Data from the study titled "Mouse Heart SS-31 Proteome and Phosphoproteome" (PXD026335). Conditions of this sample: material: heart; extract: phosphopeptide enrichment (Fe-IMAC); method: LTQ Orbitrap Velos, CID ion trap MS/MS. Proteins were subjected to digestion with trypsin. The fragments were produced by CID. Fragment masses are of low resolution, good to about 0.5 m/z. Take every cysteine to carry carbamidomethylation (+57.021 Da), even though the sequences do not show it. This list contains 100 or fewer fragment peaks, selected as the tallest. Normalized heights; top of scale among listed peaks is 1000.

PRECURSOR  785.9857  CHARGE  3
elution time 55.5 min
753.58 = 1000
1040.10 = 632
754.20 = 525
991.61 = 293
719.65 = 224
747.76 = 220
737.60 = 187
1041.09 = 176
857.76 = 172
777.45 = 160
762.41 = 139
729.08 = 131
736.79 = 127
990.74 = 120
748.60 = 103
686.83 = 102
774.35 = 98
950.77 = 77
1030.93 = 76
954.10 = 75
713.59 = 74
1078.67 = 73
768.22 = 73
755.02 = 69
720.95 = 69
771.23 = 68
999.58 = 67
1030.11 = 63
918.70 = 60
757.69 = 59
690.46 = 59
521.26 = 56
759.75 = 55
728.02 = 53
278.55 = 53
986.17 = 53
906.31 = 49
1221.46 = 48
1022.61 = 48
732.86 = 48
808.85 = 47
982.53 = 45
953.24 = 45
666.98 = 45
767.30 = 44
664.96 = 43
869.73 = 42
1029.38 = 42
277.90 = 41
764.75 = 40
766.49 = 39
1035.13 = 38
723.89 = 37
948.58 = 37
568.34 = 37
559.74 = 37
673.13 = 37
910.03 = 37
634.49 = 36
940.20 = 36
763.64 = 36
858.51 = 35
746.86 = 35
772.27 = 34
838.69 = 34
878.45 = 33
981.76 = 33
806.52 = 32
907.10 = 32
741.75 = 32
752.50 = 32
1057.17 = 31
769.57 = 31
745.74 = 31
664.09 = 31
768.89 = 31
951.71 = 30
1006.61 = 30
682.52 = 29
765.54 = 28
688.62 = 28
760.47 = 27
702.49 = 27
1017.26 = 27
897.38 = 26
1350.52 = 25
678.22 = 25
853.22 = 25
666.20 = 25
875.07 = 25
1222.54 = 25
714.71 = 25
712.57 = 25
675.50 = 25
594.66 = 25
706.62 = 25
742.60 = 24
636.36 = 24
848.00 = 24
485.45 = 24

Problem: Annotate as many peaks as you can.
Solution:
| m/z | ion |
|---|---|
| 521.26 | y5 |
| 762.41 | y7 +KL |
| 1006.61 | y9 +ED |
| 754.20 | y13++ |
| 719.65 | y18+++ |
| 1221.46 | b10 |
| 1350.52 | b11 +E |
| 1040.10 | b18++ |
| 737.60 | b19+++ +M |
| 857.76 | y15-H3PO4++ |
| 686.83 | y18-H3PO4+++ |
| 990.74 | y16-H2O++ or b18-H3PO4++ |
| 753.58 | precursor-H3PO4+++ |
| 1222.54 | b10 iso1 |

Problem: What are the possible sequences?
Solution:
  AESAWHS[Phospho]ENEEEDKLAGDMK 0.99

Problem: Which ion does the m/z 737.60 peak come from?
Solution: m/z 737.60 = b19+++; the first 19 residues (AESAWHSENEEEDKLAGDM), charge 3+.

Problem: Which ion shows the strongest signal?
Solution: m/z 753.58 = precursor-H3PO4+++; the whole peptide after loss of phosphoric acid.

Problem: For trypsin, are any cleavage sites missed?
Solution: 1 found, after K14.

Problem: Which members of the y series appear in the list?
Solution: y5, y7, y9, y13 and y18.